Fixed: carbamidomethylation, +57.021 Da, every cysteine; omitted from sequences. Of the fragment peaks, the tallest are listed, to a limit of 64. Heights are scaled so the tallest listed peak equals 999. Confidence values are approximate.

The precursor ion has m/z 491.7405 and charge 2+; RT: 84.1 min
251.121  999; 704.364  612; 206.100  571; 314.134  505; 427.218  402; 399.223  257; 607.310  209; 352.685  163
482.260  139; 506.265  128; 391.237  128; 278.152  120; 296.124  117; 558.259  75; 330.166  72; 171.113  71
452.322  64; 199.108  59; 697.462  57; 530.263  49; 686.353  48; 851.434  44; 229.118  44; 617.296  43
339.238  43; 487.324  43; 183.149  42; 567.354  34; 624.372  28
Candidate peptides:
* MFPTDLMK (confidence 0.99)
Monoisotopic mass: 981.4664 Da
Intensity explained: 73%
Bonds covered: 6 of 7
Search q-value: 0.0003
Order not shown by the fragments: M7-K8
Peak identities:
| m/z | ion |
|---|---|
| 278.152 | y2+ |
| 391.237 | y3+ |
| 506.265 | y4+ |
| 607.310 | y5+ |
| 704.364 | y6+ |
| 352.685 | y6++ |
| 851.434 | y7+ |
| 686.353 | y6-H2O+ |
| 251.121 | a2+ |
| 171.113 | internal-PT-CO |
| 199.108 | internal-PT |
| 229.118 | internal-DL |
| 296.124 | internal-PTD-H2O |
| 314.134 | internal-PTD |
| 330.166 | internal-TDL |
| 427.218 | internal-PTDL |
| 558.259 | internal-PTDLM |

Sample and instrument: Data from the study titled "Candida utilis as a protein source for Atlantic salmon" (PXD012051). The sample derives from Salmo salar. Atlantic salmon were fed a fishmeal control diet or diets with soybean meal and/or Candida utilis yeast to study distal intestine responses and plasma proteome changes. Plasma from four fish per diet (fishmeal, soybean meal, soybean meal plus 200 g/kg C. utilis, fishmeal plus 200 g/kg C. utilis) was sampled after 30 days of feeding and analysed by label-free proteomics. Conditions of this sample: material: blood plasma. Cleaved with trypsin. Instrument: Q Exactive.